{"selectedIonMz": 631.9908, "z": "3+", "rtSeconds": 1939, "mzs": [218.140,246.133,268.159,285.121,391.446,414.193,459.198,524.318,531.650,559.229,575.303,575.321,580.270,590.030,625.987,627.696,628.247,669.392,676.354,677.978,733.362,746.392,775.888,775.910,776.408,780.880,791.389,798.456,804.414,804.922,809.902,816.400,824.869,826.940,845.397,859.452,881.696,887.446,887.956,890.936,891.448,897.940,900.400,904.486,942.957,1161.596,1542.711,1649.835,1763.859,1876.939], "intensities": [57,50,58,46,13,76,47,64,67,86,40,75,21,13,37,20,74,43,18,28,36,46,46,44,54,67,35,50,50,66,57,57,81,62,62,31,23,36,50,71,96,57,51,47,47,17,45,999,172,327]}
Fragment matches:
y6: 575.321
prec-H2O+++: 625.987
y7: 676.354
b7: 733.362
y8: 791.389
y16-H2O++: 816.400
y9-NH3: 887.446
y17++: 890.936
y9: 904.486
y11: 1161.596
y16: 1649.835
y17-NH3: 1763.859
Putative peptide: IMTNSSVEKIDTTGNGVK, 90%
Mods: none
Formula: C78H136N22O30S
Error: -0.4 ppm
Share of listed intensity explained: 42%
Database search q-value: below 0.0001
Source protein: Dihydrolipoyl dehydrogenase (SAMN05444388_102205, A0A1M5IQ39)
Taxon: Flavobacterium johnsoniae
Measured neutral mass: 1892.951 Da
Residues the ladder does not order: T3-V7, E8-K9, T13-K18

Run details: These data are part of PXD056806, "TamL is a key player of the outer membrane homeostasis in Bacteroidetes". Taxon: Flavobacterium johnsoniae. Conditions of this sample: medium: CYE medium. Digest: trypsin. Mass spectrometer used: timsTOF Pro.